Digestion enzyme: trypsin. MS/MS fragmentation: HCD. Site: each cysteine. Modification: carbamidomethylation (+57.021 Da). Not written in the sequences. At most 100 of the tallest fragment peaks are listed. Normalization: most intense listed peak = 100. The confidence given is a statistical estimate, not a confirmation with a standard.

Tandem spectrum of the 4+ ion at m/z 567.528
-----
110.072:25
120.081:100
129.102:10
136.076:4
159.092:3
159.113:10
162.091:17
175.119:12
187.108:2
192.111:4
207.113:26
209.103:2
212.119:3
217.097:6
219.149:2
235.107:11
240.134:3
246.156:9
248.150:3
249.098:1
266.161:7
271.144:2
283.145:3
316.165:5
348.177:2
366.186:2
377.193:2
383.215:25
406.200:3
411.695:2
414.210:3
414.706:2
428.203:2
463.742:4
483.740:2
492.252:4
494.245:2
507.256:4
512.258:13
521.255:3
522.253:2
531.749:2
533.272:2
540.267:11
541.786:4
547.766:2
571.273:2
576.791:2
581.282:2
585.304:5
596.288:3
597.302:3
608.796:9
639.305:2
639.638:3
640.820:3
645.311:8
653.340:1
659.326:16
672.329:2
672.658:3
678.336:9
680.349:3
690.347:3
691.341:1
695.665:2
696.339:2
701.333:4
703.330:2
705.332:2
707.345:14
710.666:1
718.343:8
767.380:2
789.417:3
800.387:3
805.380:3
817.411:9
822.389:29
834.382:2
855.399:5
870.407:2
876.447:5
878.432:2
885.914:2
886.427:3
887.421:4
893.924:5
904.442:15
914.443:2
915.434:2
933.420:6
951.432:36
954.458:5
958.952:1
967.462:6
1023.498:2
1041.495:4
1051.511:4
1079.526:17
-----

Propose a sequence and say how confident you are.
FSVFYRNHHKEYFQ[Deamidated]HAR (99%)

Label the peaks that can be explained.
175.12 = y1, 246.16 = y2, 383.22 = y3, 192.11 = y3++, 512.26 = y4, 659.33 = y5, 822.39 = y6, 411.70 = y6++, 951.43 = y7, 1079.53 = y8, 540.27 = y8++, 608.80 = y9++, 406.20 = y9+++, 893.92 = y13++, 596.29 = y13+++, 967.46 = y14++, 645.31 = y14+++, 678.34 = y15+++, 707.35 = y16+++, 235.11 = b2, 914.44 = b7, 1051.51 = b8, 366.19 = y3-NH3, 494.25 = y4-H2O, 933.42 = y7-H2O, 531.75 = y8-NH3++, 958.95 = y14-NH3++, 217.10 = b2-H2O, 316.17 = b3-H2O, 207.11 = a2, 159.11 = internal-SV-CO, 187.11 = internal-SV, 209.10 = internal-HA, 266.16 = internal-HK, 571.27 = internal-YRNH, 581.28 = internal-FYRN, 110.07 = Imm-H, 120.08 = Imm-F, 136.08 = Imm-Y